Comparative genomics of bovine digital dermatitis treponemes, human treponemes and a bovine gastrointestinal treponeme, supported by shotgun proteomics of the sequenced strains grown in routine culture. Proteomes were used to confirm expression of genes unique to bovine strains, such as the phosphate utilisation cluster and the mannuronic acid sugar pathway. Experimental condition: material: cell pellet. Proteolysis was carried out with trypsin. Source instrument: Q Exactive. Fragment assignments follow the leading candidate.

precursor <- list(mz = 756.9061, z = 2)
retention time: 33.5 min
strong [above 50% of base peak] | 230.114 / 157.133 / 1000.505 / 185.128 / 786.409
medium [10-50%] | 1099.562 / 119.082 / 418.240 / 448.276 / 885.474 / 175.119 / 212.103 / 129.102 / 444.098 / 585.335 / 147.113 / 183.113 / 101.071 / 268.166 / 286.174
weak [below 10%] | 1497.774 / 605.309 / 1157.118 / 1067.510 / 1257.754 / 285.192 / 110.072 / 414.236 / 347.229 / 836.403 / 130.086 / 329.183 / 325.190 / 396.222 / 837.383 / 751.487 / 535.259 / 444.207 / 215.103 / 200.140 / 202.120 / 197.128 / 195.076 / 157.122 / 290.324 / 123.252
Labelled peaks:
* 147.113 = y1 +K
* 347.229 = y3 +SL
* 448.276 = y4 +T
* 585.335 = y5 +H
* 786.409 = y7 +SN
* 885.474 = y8 +V
* 1000.505 = y9 +D
* 185.128 = b2 +AL
* 286.174 = b3 +T
* 414.236 = b4 +Q
* 129.102 = y1-H2O
* 130.086 = y1-NH3
* 605.309 = y11-H2O 2+
* 268.166 = b3-H2O
* 396.222 = b4-H2O
* 157.133 = a2
* 202.120 = TQ-CO internal
* 212.103 = TQ-H2O internal
* 215.103 = VD internal
* 230.114 = TQ internal
* 329.183 = TQV internal
* 444.207 = TQVD internal
* 101.071 = immonium Q
* 110.072 = immonium H
Candidate: ALTQVDVSNHTSLK
Match probability: 0.99
Chemical formula: C64H109N19O23
Calculated mass: 1511.7944 Da
Error: +2.2 ppm
Matched intensity: 71%
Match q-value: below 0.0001
From protein: Small ribosomal subunit protein uS9 (rpsI, A0A0B7GPX1)
Precursor neutral mass: 1511.798 Da
Residues the ladder does not order: A1-L2, S8-N9, S12-L13